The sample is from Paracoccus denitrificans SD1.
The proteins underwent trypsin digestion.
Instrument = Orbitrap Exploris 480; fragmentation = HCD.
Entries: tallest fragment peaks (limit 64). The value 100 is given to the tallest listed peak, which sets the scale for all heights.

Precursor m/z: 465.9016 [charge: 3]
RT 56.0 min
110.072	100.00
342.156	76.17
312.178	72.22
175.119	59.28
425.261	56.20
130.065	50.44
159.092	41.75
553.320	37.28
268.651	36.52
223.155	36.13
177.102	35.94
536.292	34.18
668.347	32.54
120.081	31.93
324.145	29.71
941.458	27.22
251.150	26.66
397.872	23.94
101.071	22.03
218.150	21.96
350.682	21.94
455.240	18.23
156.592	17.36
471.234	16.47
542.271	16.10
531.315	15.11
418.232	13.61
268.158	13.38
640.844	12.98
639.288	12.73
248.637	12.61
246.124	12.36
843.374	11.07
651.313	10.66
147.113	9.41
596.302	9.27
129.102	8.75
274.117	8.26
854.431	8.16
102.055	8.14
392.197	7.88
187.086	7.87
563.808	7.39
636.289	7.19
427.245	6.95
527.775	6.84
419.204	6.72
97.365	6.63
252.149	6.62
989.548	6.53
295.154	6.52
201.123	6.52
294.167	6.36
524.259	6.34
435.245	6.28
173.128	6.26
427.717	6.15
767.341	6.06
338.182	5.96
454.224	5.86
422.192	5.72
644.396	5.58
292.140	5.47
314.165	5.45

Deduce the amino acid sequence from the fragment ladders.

The precursor is at m/z 465.9016, its charge is 3+, and its neutral mass is 1394.683 Da.

y-ion series, C-terminus onward, starting at 19.018 (water plus a proton):
y1 175.119: +156.101 = R
y2 312.178: +137.059 = H
y3 425.261: +113.083 = L/I
y4 553.320: +128.059 = Q
y5 668.347: +115.027 = D
y6 854.431: +186.084 = W
y7 941.458: +87.027 = S
Final y -> MH+: 454.23 = unidentified residues

We read the b series from the N-terminus, starting from a proton (1.007):
b ion 342.156: +341.149 = unidentified residues
b ion 455.240: +113.084 = L/I
b ion 542.271: +87.031 = S
b ion 843.374: +301.103 = perhaps D + W (order unknown)

Partial sequence: (341.149 Da)LSWDQLHR. Mass does not tell L from I, so L stands for either.

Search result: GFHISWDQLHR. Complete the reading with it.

341.149 = GFH (calculated 341.149)
The whole peptide comes to 1394.684 Da, against 1394.683 measured.

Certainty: 0.99
Fragment ions:
mz,ion
175.119,y1
312.178,y2
156.592,y2^2+
425.261,y3
553.320,y4
668.347,y5
854.431,y6
427.717,y6^2+
941.458,y7
471.234,y7^2+
527.775,y8^2+
596.302,y9^2+
397.872,y9^3+
342.156,b3
455.240,b4
542.271,b5
843.374,b7
422.192,b7^2+
294.167,y2-H2O
295.154,y2-NH3
536.292,y4-NH3
268.651,y4-NH3^2+
419.204,y6-NH3^2+
187.086,b2-H2O
324.145,b3-H2O
524.259,b5-H2O
177.102,a2
427.245,a4
173.128,internal-IS-CO
201.123,internal-IS
223.155,internal-HI-CO
246.124,internal-SW-CO
251.150,internal-HI
274.117,internal-SW
338.182,internal-HIS
101.071,immonium Q
110.072,immonium H
120.081,immonium F
159.092,immonium W